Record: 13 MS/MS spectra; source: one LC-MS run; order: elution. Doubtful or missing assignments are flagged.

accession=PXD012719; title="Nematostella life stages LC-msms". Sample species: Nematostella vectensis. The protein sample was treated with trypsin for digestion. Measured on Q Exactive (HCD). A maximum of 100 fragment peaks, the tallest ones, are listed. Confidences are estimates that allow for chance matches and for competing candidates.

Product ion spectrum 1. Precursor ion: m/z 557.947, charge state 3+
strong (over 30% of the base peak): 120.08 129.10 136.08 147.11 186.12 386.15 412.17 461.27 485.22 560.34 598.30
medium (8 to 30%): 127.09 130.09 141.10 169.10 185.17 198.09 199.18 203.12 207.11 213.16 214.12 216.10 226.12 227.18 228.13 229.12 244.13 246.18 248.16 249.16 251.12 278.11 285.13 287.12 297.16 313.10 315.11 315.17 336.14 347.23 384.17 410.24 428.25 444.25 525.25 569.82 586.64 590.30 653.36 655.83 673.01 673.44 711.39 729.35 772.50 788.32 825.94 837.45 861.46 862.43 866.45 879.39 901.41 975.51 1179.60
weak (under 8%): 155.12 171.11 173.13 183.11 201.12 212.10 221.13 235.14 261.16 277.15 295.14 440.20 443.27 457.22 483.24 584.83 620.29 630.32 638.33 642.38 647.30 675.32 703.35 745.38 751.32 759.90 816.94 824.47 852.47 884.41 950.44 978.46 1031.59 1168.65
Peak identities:
120.08 → imm(F)
129.10 → y1-H2O
130.09 → y1-NH3
147.11 → y1
186.12 → a2
214.12 → b2
248.16 → y2
590.30 → y10(2+)
655.83 → y11(2+)
729.35 → y12(2+)
862.43 → y7
975.51 → y8
1179.60 → y10
Ranked matches:
1. NVFMGFLNNEEKTK picked at isotope +1 (90%)

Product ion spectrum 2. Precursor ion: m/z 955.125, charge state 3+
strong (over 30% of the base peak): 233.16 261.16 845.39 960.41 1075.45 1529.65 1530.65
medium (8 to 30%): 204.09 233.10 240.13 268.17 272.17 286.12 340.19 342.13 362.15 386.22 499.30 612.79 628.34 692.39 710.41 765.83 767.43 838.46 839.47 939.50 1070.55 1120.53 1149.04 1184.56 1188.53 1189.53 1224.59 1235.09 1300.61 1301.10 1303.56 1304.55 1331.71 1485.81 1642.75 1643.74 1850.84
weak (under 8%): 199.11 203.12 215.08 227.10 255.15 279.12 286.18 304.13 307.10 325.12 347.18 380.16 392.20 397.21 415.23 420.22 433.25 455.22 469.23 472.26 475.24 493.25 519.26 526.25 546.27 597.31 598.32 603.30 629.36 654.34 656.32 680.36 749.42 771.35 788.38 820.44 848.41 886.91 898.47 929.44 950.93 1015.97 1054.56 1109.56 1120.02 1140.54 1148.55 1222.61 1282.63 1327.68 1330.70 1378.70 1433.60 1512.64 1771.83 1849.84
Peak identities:
420.22 → b3
519.26 → y4
612.79 → y10(2+)
656.32 → y5
771.35 → y6
898.47 → b8
1224.59 → y10
1327.68 → b12
Ranked matches:
1. KYQPNGPLVNSEFYPGWLDHWGEK picked at isotope +2 (30%)
2. KYQPNGPLVN(+0.98)SEFYPGWLDHWGEK picked at isotope +1 (10%)
3. KYQPN(+0.98)GPLVNSEFYPGWLDHWGEK picked at isotope +1 (10%)
4. none of these (50%)

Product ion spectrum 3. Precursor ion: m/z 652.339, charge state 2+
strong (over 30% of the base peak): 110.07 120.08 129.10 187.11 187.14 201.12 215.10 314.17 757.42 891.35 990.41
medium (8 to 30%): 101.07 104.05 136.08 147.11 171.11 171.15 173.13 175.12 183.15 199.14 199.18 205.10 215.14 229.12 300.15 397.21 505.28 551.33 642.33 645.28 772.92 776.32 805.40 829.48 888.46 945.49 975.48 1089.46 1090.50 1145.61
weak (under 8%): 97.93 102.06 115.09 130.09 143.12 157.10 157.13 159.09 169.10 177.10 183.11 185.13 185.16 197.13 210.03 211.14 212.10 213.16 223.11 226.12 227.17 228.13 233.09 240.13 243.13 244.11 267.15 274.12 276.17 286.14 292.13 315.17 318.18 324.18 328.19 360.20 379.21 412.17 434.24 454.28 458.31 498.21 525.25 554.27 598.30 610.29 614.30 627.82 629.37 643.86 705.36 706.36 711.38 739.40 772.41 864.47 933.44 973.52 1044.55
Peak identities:
104.05 → imm(M)
175.12 → y1
187.11 → a2
215.10 → b2
286.14 → internal DLG
328.19 → b3
379.21 → y7(2+)
397.21 → b4-H2O
458.31 → y4
757.42 → y7
888.46 → y8
975.48 → y9
Ranked matches:
1. DVLSMPSDLGLR picked at isotope +1 (99%)

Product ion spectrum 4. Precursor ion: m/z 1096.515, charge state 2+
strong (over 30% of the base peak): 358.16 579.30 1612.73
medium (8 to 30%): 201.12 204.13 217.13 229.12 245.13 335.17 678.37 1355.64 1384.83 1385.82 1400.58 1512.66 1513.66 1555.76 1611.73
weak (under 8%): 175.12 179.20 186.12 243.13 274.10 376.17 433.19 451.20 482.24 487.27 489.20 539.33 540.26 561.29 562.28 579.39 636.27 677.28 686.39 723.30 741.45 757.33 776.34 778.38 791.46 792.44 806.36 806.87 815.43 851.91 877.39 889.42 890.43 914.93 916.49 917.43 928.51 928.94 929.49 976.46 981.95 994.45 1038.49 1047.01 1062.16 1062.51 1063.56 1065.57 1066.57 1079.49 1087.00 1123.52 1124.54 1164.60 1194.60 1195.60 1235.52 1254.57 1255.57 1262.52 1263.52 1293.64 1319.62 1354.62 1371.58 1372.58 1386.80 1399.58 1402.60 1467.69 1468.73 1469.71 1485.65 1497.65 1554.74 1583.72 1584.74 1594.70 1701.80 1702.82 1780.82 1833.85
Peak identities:
186.12 → y2-H2O
201.12 → a2
204.13 → y2
217.13 → internal PF-CO
229.12 → b2
243.13 → internal IE
245.13 → internal PF
335.17 → y3
358.16 → b3
376.17 → internal PFM
433.19 → internal PFMG
482.24 → y4
487.27 → internal HHLV
489.20 → b4
579.30 → y5
636.27 → b5
678.37 → y6
723.30 → b6
791.46 → y7
806.36 → b13(2+)
928.51 → y8
1065.57 → y9
1066.57 → y9 iso1
1087.00 → parent-NH3(2+)
1194.60 → y10
1195.60 → y10 iso1
1262.52 → b10
1263.52 → b10 iso1
1354.62 → y11
1371.58 → a11
1372.58 → a11 iso1
1399.58 → b11
1400.58 → b11 iso1
1512.66 → b12
1513.66 → b12 iso1
1554.74 → y13
1611.73 → b13
1612.73 → b13 iso1
1701.80 → y14
Ranked matches:
1. DIEMFSLC(+57.02)EHHLVPFMGK picked at isotope +2 (99%)

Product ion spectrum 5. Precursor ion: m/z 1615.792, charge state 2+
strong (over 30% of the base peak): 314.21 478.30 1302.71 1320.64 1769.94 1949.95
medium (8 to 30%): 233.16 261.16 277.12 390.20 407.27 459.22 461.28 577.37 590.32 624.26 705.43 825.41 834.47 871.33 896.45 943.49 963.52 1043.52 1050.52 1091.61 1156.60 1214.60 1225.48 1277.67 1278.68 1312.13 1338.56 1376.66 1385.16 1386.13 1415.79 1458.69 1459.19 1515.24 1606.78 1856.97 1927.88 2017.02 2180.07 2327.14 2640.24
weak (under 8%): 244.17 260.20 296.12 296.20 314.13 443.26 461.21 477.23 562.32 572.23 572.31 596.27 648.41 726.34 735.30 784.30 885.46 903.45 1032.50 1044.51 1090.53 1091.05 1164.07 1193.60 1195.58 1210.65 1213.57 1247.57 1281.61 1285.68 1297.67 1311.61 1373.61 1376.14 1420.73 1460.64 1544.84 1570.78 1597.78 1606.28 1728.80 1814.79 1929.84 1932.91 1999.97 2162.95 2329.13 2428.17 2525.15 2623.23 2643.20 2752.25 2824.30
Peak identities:
233.16 → internal LF-CO
260.20 → y2
261.16 → internal LF
277.12 → internal FE
296.12 → internal PDT-H2O
296.20 → b3-H2O
314.13 → internal PDT
314.21 → b3
390.20 → internal LFE
407.27 → y3
443.26 → b4-H2O
461.21 → internal PDTF
461.28 → b4
478.30 → y4
562.32 → a5
572.31 → b5-H2O
577.37 → y5
590.32 → b5
624.26 → internal PDTFY
648.41 → y6
705.43 → y7
784.30 → internal PDTFYC(+57.02)
834.47 → y8
903.45 → b8
963.52 → y9
1032.50 → b9-H2O
1050.52 → b9
1090.53 → y19(2+)
1091.61 → y10
1164.07 → y20(2+)
1195.58 → b10-H2O
1213.57 → b10
1214.60 → y21(2+)
1285.68 → y12-NH3
1302.71 → y12
1312.13 → y23-NH3(2+)
1320.64 → y23(2+)
1373.61 → b11
1376.14 → y24-H2O(2+)
1376.66 → b24(2+)
1385.16 → y24(2+)
1415.79 → y13
1458.69 → y25(2+)
1459.19 → y25(2+) iso1
1460.64 → b12
1515.24 → y26(2+)
1544.84 → y14
1606.28 → parent-H2O(2+)
1606.78 → parent-NH3(2+)
1769.94 → y16
1814.79 → b15
1856.97 → y17
1927.88 → b16
1999.97 → y18-NH3
2017.02 → y18
2180.07 → y19
2327.14 → y20
2428.17 → y21
2525.15 → b21
2623.23 → y23-NH3
2640.24 → y23
Ranked matches:
1. SILFEPDTFYC(+57.02)SPQELPNKEEGAVAFLK picked at isotope +1 (99%)

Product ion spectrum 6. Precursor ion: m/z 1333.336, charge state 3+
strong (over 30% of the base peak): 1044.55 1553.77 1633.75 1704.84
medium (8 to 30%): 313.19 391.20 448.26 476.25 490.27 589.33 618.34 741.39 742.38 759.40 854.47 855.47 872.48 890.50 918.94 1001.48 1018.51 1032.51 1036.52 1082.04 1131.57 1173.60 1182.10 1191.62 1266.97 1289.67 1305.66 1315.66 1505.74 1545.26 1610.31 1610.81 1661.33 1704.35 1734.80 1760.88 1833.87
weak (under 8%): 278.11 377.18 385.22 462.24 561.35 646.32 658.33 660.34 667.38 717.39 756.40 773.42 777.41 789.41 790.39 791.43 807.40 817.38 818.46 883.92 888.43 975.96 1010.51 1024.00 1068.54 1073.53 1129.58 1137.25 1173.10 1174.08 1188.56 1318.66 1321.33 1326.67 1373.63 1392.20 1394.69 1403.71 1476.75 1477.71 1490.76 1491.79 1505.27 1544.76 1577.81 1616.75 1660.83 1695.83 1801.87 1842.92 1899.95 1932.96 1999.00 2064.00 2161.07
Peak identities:
278.11 → internal NY
313.19 → b3
377.18 → internal VNY
391.20 → internal NYL
448.26 → a4
462.24 → y3
476.25 → b4
490.27 → internal VNYL
589.33 → b5
618.34 → y5
759.40 → b7-H2O
777.41 → b7
789.41 → y14(2+)
872.48 → b8-H2O
890.50 → b8
1044.55 → y9
1173.60 → y10-H2O
1191.62 → y10
1305.66 → y11
1326.67 → parent-H2O(3+)
1392.20 → y24(2+)
1394.69 → b25-NH3(2+)
1476.75 → b26(2+)
1490.76 → y13
1544.76 → y27-H2O(2+)
1545.26 → y27-NH3(2+)
1553.77 → y27(2+)
1577.81 → y14
1610.31 → y28(2+)
1610.81 → y28(2+) iso1
1660.83 → y29(2+)
1661.33 → y29(2+) iso1
1695.83 → y30-NH3(2+)
1704.35 → y30(2+)
1704.84 → y30(2+) iso1
1760.88 → y31(2+)
Ranked matches:
1. VVNYLSTLPPEDRPFGIVYEESGKNFPETVGVWTR picked at isotope +2 (90%)

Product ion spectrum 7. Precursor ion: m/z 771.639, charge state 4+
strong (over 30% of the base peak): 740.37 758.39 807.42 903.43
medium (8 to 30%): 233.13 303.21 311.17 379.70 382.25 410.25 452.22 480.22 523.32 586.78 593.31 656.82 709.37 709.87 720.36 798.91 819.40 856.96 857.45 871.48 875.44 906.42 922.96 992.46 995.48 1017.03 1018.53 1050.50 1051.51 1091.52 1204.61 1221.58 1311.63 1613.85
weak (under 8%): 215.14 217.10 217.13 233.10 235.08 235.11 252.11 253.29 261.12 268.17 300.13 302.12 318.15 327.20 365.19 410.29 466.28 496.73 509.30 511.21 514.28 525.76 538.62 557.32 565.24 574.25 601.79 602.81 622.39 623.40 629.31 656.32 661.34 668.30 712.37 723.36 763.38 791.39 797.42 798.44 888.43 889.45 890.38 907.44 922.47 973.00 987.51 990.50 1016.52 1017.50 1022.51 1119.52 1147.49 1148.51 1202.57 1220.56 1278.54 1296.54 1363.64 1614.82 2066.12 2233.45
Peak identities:
217.10 → internal FS-H2O
233.10 → internal TM
235.08 → b2-NH3
235.11 → internal FS
252.11 → b2
303.21 → y2
311.17 → internal PVN
327.20 → internal NVL
365.19 → b3
452.22 → b7(2+)
480.22 → b4
496.73 → y9(2+)
523.32 → internal PVNVL
525.76 → b8(2+)
538.62 → y15(3+)
593.31 → b5
602.81 → y11(2+)
622.39 → internal PVNVLV
623.40 → internal PVNVLV iso1
709.37 → y13(2+)
709.87 → y13(2+) iso1
723.36 → b6-NH3
740.37 → b6
791.39 → y7
798.91 → y15-NH3(2+)
807.42 → y15(2+)
856.96 → y16(2+)
875.44 → a7
903.43 → b7
922.47 → y17(2+)
973.00 → y18(2+)
992.46 → y9
1016.52 → y19(2+)
1017.03 → y19(2+) iso1
1022.51 → a8
1050.50 → b8
1051.51 → b8 iso1
1091.52 → y10
1119.52 → b9-H2O
1204.61 → y11
1220.56 → b10-H2O
1613.85 → y15
Ranked matches:
1. NHLDIFYFSTMVPVNVLVSNAGNMDRK picked at isotope +2 (99%)

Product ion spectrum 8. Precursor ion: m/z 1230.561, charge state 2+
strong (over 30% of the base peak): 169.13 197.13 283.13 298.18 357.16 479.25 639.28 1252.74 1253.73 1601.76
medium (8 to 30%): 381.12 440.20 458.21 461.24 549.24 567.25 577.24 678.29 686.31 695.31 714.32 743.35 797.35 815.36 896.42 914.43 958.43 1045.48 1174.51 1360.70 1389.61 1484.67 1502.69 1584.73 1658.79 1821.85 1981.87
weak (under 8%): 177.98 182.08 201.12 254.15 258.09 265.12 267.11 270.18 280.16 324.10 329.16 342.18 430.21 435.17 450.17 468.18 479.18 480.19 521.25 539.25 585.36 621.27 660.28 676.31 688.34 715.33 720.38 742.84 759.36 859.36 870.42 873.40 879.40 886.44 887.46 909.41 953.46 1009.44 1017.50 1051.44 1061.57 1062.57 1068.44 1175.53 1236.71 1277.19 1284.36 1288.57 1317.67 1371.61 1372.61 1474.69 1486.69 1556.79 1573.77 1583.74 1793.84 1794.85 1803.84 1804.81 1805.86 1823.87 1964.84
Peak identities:
169.13 → internal PV-CO
182.08 → y1
197.13 → internal PV
201.12 → internal TV
258.09 → internal C(+57.02)P
265.12 → y2-H2O
267.11 → b2
270.18 → internal LVG
280.16 → internal PVT-H2O
283.13 → y2
298.18 → internal PVT
324.10 → internal YC(+57.02)
357.16 → internal C(+57.02)PV
381.12 → internal GYC(+57.02)
458.21 → internal C(+57.02)PVT
461.24 → y4-H2O
468.18 → b4
479.25 → y4
480.19 → internal VGYC(+57.02)
549.24 → b5-H2O
567.25 → b5
621.27 → y5-H2O
639.28 → y5
686.31 → b12-H2O(2+)
695.31 → b12(2+)
714.32 → b6
797.35 → b7-H2O
815.36 → b7
859.36 → y7
886.44 → a8
896.42 → b8-H2O
914.43 → b8
958.43 → y8
1045.48 → b9
1288.57 → b11
1371.61 → b12-H2O
1372.61 → b12-H2O iso1
1389.61 → b12
1474.69 → a13
1484.67 → b13-H2O
1502.69 → b13
1573.77 → a14
1583.74 → b14-H2O
1584.73 → b14-NH3
1601.76 → b14
1658.79 → b15
1793.84 → a16
1803.84 → b16-H2O
1804.81 → b16-NH3
1821.85 → b16
1964.84 → b17-NH3
1981.87 → b17
Ranked matches:
1. HENSVFTVMENTLVGYC(+57.02)PVTY (99%)

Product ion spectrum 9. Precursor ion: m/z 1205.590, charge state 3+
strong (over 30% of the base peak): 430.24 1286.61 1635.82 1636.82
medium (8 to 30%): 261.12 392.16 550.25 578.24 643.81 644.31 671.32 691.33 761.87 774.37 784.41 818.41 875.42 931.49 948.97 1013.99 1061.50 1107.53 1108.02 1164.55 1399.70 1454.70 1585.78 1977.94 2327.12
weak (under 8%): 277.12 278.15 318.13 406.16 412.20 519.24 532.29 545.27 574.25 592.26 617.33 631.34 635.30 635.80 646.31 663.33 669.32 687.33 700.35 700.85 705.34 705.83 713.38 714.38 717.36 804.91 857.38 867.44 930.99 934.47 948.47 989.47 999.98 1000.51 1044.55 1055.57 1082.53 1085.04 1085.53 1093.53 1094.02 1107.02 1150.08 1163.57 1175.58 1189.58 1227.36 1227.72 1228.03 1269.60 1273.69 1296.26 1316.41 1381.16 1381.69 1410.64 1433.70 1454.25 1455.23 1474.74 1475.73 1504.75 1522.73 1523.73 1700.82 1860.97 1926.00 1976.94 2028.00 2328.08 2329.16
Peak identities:
261.12 → internal PY
277.12 → internal FE
318.13 → internal MW
392.16 → internal PYM
406.16 → internal FEE
412.20 → internal PQW
430.24 → y4
519.24 → internal FEEL
545.27 → y5
574.25 → b5-H2O
578.24 → internal PYMW
592.26 → b5
635.30 → y12-NH3(2+)
635.80 → y12-NH3(2+) iso1
643.81 → y12(2+)
644.31 → y12(2+) iso1
646.31 → y6
671.32 → internal PGHHEL
687.33 → b6-H2O
691.33 → internal PYMWL
700.35 → y13(2+)
700.85 → y13(2+) iso1
705.34 → b6
717.36 → y7
761.87 → b13(2+)
774.37 → y8
818.41 → b14(2+)
875.42 → y9
948.47 → b16(2+)
948.97 → b16(2+) iso1
1013.99 → b17(2+)
1061.50 → y10
1093.53 → y19-NH3(2+)
1107.02 → b18(2+)
1163.57 → b19(2+)
1189.58 → y11
1269.60 → y12-NH3
1286.61 → y12
1381.69 → y13-H2O
1399.70 → y13
1474.74 → b25-H2O(2+)
1504.75 → b13-H2O
1522.73 → b13
1523.73 → b13 iso1
1585.78 → y14
1635.82 → b14
1636.82 → b14 iso1
1976.94 → y17
1977.94 → y17 iso1
Ranked matches:
1. SVFEELFPGHHELIPYMWLPQWTGATDPSAR picked at isotope +3 (99%)

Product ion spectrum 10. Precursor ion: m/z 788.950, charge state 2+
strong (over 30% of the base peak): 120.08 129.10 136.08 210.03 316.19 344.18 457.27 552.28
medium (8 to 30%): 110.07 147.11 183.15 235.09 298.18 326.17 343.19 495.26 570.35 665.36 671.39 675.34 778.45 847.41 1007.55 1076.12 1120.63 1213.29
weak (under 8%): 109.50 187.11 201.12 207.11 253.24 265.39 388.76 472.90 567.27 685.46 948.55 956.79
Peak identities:
129.10 → y1-H2O
136.08 → imm(Y)
147.11 → y1
201.12 → y2-NH3
316.19 → a3
326.17 → b3-H2O
343.19 → internal LTQ
344.18 → b3
457.27 → b4
495.26 → y4
552.28 → y5
570.35 → b5
665.36 → y6
671.39 → b6
778.45 → y7
1007.55 → y9
1120.63 → y10
Ranked matches:
1. (+27.99)-TTIILTQLIGNYAK (90%)

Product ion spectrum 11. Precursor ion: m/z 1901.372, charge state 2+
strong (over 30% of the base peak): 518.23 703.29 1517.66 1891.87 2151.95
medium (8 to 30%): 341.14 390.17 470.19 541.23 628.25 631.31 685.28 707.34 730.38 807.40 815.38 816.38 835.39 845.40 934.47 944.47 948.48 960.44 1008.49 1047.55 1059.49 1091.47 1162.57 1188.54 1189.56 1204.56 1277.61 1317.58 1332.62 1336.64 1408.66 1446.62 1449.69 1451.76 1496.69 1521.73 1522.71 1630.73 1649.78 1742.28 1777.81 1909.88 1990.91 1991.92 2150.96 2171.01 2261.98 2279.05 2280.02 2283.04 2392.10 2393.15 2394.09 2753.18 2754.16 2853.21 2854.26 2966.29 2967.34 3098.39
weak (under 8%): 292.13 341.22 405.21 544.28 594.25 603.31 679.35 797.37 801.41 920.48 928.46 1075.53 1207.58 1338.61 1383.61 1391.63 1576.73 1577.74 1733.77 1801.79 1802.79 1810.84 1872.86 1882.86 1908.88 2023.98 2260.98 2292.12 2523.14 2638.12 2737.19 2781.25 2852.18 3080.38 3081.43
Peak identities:
292.13 → internal YQ
341.14 → internal PNE
341.22 → internal QLV
390.17 → internal PEY
405.21 → internal YQL
470.19 → internal PNEE
518.23 → internal PEYQ
541.23 → internal PNEEA
544.28 → b5
628.25 → internal PNEEAS
631.31 → internal PEYQL
679.35 → a6
685.28 → y7-H2O
703.29 → y7
707.34 → b6
730.38 → internal PEYQLV
807.40 → a7
816.38 → y8
835.39 → b7
920.48 → a8
944.47 → y9
948.48 → b8
1047.55 → b9
1059.49 → y10
1162.57 → b10
1188.54 → y11
1277.61 → b11
1317.58 → y12
1391.63 → b12-NH3
1408.66 → b12
1446.62 → y13
1517.66 → y14
1521.73 → b13
1630.73 → y15
1649.78 → b14
1777.81 → y16
1810.84 → b31-NH3(2+)
1891.87 → y17
1908.88 → b16
1909.88 → b16 iso1
1990.91 → y18
1991.92 → y18 iso1
2150.96 → y19
2151.95 → b18-H2O
2260.98 → y20-H2O
2261.98 → y20-NH3
2279.05 → y20
2283.04 → b19
2392.10 → y21
2523.14 → y22
2638.12 → y23
2753.18 → y24
2967.34 → b25-NH3
3080.38 → b26-NH3
Ranked matches:
1. IGFPEYQLVDDMIQC(+57.02)VNFLAEEEDKLPNEEASG picked at isotope +2 (95%)

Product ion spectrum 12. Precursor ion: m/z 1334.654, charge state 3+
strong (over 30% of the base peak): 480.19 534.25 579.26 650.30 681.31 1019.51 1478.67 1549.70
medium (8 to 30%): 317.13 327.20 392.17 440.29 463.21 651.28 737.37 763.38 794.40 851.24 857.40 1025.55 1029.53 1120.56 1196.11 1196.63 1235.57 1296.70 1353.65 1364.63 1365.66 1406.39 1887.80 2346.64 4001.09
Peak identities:
327.20 → b3
392.17 → y3
440.29 → b4
463.21 → y4
534.25 → y5
681.31 → y6
794.40 → y7
1019.51 → y9
1025.55 → b9
1120.56 → y10
1235.57 → y11
1296.70 → b12
1364.63 → y12
1478.67 → y13
1549.70 → y14
Ranked matches:
1. NLVLVDELESLAPIMNC(+57.02)QIADLANEDTPQLFAAC(+57.02)GR picked at isotope +1 (85%)
2. none of these (15%)

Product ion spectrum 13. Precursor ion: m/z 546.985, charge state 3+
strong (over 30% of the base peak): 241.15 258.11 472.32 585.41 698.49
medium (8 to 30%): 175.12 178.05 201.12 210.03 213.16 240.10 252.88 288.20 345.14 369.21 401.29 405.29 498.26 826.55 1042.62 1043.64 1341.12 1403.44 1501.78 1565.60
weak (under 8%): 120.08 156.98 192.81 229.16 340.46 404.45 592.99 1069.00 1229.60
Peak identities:
175.12 → y1
213.16 → a2
240.10 → internal QE-H2O
241.15 → b2
258.11 → internal QE
288.20 → y2
345.14 → internal SEQ
369.21 → b3
401.29 → y3
472.32 → y4
498.26 → b4
585.41 → y5
698.49 → y6
826.55 → y7
1042.62 → y9
Ranked matches:
1. (+27.99)-IVQEVSEQLIALLR (85%)
2. none of these (15%)